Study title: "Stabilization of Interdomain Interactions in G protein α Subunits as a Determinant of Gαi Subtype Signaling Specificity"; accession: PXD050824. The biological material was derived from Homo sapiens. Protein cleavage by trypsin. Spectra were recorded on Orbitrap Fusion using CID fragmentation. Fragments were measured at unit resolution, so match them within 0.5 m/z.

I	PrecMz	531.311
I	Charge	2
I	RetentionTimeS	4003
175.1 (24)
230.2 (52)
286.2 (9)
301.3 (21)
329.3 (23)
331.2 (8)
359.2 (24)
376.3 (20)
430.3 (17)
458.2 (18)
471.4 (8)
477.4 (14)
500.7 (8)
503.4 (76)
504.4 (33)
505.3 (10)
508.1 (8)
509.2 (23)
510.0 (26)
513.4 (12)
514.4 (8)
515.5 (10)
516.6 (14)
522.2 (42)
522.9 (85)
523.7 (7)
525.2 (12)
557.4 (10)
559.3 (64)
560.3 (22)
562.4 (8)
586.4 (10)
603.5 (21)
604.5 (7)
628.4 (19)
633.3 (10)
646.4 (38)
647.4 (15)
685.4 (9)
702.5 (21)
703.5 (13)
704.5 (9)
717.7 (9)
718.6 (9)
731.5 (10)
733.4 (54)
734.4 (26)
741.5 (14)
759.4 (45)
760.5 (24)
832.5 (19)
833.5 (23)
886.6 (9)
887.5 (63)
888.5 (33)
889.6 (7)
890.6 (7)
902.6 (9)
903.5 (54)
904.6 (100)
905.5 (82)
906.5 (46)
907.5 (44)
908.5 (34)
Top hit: [TMT6plex]-VTESLQR [98%]
Chemical formula: C42[13C]4H81N12[15N]O15; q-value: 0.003; From protein: EF-hand calcium-binding domain-containing protein 4B (CRACR2A, Q9BSW2); Taxon: Homo sapiens; Residues whose order the peaks leave open: none
Ions assigned: y1 (175.1) | y4 (503.4) | y6 (733.4) | b1 (329.3) | b2 (430.3) | b3 (559.3) | b4 (646.4) | b5 (759.4) | b6 (887.5) | y2-NH3 (286.2) | b4-H2O (628.4) | b5-H2O (741.5) | a1 (301.3) | a5 (731.5) | prec-H2O^2+ (522.2) | y4 iso1 (504.4) | b3 iso1 (560.3) | b4 iso1 (647.4) | y6 iso1 (734.4) | b5 iso1 (760.5) | b6 iso1 (888.5)